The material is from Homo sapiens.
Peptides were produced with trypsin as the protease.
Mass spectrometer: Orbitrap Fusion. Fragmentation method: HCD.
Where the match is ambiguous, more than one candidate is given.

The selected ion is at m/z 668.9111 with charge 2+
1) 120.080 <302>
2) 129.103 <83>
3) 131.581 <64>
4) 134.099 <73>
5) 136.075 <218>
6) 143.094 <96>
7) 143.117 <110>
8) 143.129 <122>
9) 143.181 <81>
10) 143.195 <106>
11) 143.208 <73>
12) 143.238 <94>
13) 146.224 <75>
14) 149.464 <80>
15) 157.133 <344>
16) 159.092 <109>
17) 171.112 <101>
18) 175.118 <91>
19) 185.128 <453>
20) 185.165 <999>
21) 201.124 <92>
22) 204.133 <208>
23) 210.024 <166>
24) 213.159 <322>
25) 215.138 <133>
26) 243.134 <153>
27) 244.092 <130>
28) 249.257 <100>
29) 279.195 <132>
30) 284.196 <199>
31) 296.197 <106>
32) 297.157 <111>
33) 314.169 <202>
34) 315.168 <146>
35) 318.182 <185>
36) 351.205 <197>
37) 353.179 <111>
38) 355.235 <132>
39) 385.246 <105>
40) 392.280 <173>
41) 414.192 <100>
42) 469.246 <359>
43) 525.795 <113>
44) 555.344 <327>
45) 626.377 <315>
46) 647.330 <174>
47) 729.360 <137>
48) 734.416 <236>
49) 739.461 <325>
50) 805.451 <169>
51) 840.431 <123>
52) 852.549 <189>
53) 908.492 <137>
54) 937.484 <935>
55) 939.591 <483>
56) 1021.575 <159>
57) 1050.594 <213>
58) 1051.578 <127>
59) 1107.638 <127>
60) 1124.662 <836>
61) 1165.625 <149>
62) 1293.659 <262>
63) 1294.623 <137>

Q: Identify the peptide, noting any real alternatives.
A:
* LVGQSIIAYLQK[Label:2H(4)] | 0.99

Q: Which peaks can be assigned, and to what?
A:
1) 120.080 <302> unknown
2) 129.103 <83> unknown
3) 131.581 <64> unknown
4) 134.099 <73> unknown
5) 136.075 <218> imm. Y
6) 143.094 <96> unknown
7) 143.117 <110> unknown
8) 143.129 <122> unknown
9) 143.181 <81> unknown
10) 143.195 <106> unknown
11) 143.208 <73> unknown
12) 143.238 <94> unknown
13) 146.224 <75> unknown
14) 149.464 <80> unknown
15) 157.133 <344> unknown
16) 159.092 <109> unknown
17) 171.112 <101> unknown
18) 175.118 <91> unknown
19) 185.128 <453> unknown
20) 185.165 <999> a2
21) 201.124 <92> unknown
22) 204.133 <208> unknown
23) 210.024 <166> unknown
24) 213.159 <322> b2
25) 215.138 <133> unknown
26) 243.134 <153> unknown
27) 244.092 <130> unknown
28) 249.257 <100> unknown
29) 279.195 <132> y2
30) 284.196 <199> unknown
31) 296.197 <106> unknown
32) 297.157 <111> unknown
33) 314.169 <202> unknown
34) 315.168 <146> unknown
35) 318.182 <185> unknown
36) 351.205 <197> unknown
37) 353.179 <111> unknown
38) 355.235 <132> unknown
39) 385.246 <105> internal SIIA
40) 392.280 <173> y3
41) 414.192 <100> unknown
42) 469.246 <359> unknown
43) 525.795 <113> unknown
44) 555.344 <327> y4
45) 626.377 <315> y5
46) 647.330 <174> unknown
47) 729.360 <137> unknown
48) 734.416 <236> unknown
49) 739.461 <325> y6
50) 805.451 <169> unknown
51) 840.431 <123> unknown
52) 852.549 <189> y7
53) 908.492 <137> unknown
54) 937.484 <935> unknown
55) 939.591 <483> y8
56) 1021.575 <159> unknown
57) 1050.594 <213> y9-NH3
58) 1051.578 <127> unknown
59) 1107.638 <127> y10-NH3
60) 1124.662 <836> y10
61) 1165.625 <149> unknown
62) 1293.659 <262> unknown
63) 1294.623 <137> unknown

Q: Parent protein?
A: Coatomer subunit alpha (COPA, P53621), residues 620 to 631.

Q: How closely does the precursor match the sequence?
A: That is an error of +0.9 ppm, since the calculated m/z is 668.9105.